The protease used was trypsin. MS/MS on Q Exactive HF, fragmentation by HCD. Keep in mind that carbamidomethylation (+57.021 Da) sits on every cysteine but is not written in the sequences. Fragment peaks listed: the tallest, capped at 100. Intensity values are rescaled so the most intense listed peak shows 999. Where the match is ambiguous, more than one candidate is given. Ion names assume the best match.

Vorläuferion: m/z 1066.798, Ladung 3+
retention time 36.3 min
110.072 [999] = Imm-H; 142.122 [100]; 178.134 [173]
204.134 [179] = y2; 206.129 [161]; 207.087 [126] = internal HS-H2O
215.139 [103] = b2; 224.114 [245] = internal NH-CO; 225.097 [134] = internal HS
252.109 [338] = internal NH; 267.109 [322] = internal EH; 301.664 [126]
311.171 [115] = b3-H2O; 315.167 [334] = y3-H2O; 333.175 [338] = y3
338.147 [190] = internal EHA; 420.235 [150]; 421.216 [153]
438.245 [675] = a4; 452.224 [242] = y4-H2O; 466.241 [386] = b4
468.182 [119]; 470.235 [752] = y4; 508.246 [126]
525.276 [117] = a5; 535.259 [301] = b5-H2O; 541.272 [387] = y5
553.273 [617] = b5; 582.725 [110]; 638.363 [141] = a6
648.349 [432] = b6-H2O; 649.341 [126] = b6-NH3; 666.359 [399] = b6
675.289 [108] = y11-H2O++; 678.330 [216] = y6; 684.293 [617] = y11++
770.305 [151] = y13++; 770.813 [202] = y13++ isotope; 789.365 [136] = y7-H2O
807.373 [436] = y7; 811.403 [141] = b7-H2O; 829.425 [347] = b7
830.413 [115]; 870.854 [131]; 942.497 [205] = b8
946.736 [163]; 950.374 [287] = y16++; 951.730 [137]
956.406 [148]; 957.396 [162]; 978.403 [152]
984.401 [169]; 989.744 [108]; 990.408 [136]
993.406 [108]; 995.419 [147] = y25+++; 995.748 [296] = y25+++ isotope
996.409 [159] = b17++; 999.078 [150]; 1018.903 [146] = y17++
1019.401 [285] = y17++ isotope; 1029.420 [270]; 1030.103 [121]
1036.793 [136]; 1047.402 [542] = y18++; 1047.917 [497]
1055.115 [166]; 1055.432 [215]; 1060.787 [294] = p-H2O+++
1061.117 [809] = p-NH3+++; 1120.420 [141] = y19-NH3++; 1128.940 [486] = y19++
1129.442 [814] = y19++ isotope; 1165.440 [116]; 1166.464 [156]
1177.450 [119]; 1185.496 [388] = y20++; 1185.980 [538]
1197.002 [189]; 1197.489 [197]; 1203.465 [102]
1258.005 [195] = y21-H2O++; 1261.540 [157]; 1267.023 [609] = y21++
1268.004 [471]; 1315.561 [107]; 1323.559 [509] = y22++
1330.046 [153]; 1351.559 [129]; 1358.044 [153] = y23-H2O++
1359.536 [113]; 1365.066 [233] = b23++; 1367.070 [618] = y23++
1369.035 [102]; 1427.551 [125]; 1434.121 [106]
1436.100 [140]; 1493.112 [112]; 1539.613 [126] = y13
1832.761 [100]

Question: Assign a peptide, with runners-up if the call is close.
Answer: LTNHSLYLYGHCAEGDCREDEHAHEGK
Confidence: 99%
Also possible: none